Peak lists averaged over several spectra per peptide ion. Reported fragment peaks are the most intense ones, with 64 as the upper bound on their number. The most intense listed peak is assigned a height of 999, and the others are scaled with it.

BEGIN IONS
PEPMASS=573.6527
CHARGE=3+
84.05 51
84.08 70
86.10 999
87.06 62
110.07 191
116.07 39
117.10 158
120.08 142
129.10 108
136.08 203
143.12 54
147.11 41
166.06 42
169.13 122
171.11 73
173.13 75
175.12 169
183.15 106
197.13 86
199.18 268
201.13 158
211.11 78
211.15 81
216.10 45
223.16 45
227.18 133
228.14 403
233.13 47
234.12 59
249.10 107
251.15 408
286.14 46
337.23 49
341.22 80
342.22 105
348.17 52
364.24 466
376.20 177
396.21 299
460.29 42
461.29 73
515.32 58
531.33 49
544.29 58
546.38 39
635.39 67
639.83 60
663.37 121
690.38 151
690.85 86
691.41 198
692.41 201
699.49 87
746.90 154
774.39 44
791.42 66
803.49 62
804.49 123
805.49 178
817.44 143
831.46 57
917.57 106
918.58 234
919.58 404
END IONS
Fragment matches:
y1 +R 175.12
y6 791.42
y6^2 396.21
y11^2 639.83
y13^2 +IT 746.90
b2 +II 227.18
y6-17 774.39
a2 199.18
E-18 immonium 84.05
L/I immonium 86.10
F immonium 120.08
Top hit: IIITSATIDPERFSR (90%)
PTMs: none | Calculated monoisotopic mass: 1717.9363 Da | Explained intensity: 27% | Backbone bonds with an ion: 4 of 14 | Source protein: ATP-dependent RNA helicase HrpA (hrpA, P43329) | Position in protein: 225-239 | Organism: Escherichia coli | Stretches of unproven order: I3-T4, S5-D9, P10-S14

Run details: Source species: Escherichia coli. The peptide ions were fragmented by HCD.